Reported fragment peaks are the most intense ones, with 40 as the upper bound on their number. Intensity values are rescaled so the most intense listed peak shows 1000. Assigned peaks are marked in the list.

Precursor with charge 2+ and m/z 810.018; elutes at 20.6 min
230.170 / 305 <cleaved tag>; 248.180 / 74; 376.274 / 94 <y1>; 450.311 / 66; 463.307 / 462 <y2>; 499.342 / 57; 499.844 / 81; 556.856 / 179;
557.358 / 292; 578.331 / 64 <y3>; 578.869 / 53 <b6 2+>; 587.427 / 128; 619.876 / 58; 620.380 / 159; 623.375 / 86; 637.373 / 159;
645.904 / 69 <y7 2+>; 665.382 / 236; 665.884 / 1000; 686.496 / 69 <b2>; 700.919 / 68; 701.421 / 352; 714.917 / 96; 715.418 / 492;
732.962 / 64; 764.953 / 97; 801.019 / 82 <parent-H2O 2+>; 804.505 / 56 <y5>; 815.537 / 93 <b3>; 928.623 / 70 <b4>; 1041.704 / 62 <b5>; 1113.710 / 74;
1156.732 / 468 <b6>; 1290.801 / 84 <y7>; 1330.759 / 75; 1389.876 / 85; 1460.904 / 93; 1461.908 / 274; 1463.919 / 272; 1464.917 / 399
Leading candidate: [TMT6plex]-VK[TMT6plex]ELIDSK[TMT6plex], 0.99
Calculated monoisotopic mass: 1618.0274 Da
Cleavages seen: 7 of 7
Protein's organism: Chaetomium thermophilum
Neutral mass: 1618.021 Da
Order taken from the database: none

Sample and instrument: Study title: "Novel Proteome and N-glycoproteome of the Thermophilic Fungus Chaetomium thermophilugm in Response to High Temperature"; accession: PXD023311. Origin (species): Thermochaetoides thermophila. Sample conditions: strain: CGMCC 3.17990; material: mycelium; medium: CCM medium; time: 3 days growth; temperature: 30, 50 and 55 °C mixed in one TMT set; fraction: 10. The proteins underwent trypsin digestion. Data were collected with HCD fragmentation on Q Exactive Plus.